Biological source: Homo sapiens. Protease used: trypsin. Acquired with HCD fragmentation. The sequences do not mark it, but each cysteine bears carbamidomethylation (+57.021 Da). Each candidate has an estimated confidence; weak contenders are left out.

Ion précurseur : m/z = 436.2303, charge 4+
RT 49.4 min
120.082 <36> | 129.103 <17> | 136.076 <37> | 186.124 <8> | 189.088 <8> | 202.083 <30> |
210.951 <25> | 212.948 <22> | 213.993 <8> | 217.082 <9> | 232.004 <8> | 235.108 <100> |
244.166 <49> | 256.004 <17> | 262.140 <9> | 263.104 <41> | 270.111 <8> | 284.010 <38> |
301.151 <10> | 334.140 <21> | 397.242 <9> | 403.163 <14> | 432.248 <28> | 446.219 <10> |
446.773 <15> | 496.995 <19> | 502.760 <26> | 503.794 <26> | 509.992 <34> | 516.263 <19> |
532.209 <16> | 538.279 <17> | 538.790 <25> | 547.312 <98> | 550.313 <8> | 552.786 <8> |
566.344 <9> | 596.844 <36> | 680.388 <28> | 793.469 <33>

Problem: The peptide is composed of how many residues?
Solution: A total of 16 residues.

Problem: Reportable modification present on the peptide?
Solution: None.

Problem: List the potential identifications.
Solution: DFASEVSNVLNKGHPK [almost certain]

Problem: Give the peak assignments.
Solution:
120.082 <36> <imm. F> | 129.103 <17> <y1-H2O> | 136.076 <37> <unassigned> | 186.124 <8> <int(KG)> | 189.088 <8> <int(SE-CO)> | 202.083 <30> <int(SN)> |
210.951 <25> <unassigned> | 212.948 <22> <unassigned> | 213.993 <8> <unassigned> | 217.082 <9> <int(SE)> | 232.004 <8> <unassigned> | 235.108 <100> <a2> |
244.166 <49> <y2> | 256.004 <17> <unassigned> | 262.140 <9> <unassigned> | 263.104 <41> <b2> | 270.111 <8> <unassigned> | 284.010 <38> <unassigned> |
301.151 <10> <int(VSN)> | 334.140 <21> <b3> | 397.242 <9> <y7^2> | 403.163 <14> <b4-H2O> | 432.248 <28> <unassigned> | 446.219 <10> <unassigned> |
446.773 <15> <y8^2> | 496.995 <19> <unassigned> | 502.760 <26> <unassigned> | 503.794 <26> <y9^2> | 509.992 <34> <unassigned> | 516.263 <19> <unassigned> |
532.209 <16> <b5-H2O> | 538.279 <17> <unassigned> | 538.790 <25> <y10-NH3^2> | 547.312 <98> <y10^2> | 550.313 <8> <unassigned> | 552.786 <8> <unassigned> |
566.344 <9> <y5> | 596.844 <36> <y11^2> | 680.388 <28> <y6> | 793.469 <33> <y7>

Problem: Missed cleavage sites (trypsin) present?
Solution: Yes, 1: after K12.

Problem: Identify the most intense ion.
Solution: Peak at m/z 235.108, assigned a2: the first 2 residues (DF), charge 1+, minus CO.

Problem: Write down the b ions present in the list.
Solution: b2 and b3.

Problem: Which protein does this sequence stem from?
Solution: Signal transducing adapter molecule 1 (STAM, Q92783), residues 88 to 103.